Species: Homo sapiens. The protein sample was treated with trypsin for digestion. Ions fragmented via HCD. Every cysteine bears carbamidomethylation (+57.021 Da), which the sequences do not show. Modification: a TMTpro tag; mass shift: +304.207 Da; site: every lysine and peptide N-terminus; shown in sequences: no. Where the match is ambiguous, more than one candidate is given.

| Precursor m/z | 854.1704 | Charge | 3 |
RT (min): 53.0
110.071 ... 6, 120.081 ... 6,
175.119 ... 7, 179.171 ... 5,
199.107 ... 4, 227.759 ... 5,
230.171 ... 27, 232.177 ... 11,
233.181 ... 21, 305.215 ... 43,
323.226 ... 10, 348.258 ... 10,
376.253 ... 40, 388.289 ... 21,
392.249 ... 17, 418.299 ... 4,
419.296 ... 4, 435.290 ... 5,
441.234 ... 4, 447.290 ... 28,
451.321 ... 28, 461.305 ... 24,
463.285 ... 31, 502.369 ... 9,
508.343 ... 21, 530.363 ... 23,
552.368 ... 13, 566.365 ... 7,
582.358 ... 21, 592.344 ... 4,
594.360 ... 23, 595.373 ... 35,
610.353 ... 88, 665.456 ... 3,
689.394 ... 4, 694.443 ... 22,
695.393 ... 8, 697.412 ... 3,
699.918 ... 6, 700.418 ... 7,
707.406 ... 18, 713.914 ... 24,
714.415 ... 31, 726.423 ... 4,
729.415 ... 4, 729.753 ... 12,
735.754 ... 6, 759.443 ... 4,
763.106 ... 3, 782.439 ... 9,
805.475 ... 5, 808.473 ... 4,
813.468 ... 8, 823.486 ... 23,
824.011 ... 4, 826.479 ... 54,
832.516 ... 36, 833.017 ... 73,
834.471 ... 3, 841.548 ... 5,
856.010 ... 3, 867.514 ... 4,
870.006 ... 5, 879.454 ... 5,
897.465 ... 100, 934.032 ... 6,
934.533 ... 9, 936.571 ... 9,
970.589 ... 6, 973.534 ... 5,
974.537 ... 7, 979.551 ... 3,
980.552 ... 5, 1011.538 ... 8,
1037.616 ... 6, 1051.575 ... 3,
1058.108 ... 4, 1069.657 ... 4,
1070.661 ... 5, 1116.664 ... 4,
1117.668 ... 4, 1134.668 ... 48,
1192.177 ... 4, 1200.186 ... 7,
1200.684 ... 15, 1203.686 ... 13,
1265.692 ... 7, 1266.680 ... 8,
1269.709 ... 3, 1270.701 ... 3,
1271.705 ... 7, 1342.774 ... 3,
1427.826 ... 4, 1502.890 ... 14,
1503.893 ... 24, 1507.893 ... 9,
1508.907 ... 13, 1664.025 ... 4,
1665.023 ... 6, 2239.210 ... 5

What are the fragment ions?
m/z 451.321: y1 +K
m/z 508.343: y2 +G
m/z 595.373: y3 +S
m/z 694.443: y4 +V
m/z 823.486: y5 +E
m/z 936.571: y6 +I
m/z 1037.616: y7 +T
m/z 1134.668: y8 +P
m/z 1664.025: y10 +PK
m/z 832.516: y10^2
m/z 376.253: b1 +A
m/z 447.290: b2 +A
m/z 594.360: b3 +F
m/z 782.439: b5 +TS
m/z 897.465: b6 +D
m/z 713.914: b8^2 +PK
m/z 934.032: b12^2
m/z 805.475: y5-H2O
m/z 1116.664: y8-H2O
m/z 824.011: y10-NH3^2
m/z 879.454: b6-H2O
m/z 348.258: a1
m/z 419.296: a2
m/z 566.365: a3
m/z 441.234: int(PTIE)
m/z 841.548: int(PKPTI)
m/z 970.589: int(PKPTIE)
m/z 120.081: immonium F
m/z 305.215: intact tag
m/z 714.415: b8^2 13C
m/z 934.533: b12^2 13C
m/z 1117.668: y8-H2O 13C
m/z 1665.023: y10 13C

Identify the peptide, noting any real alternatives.
AAFTSDPKPTIEVSGK, probability 99%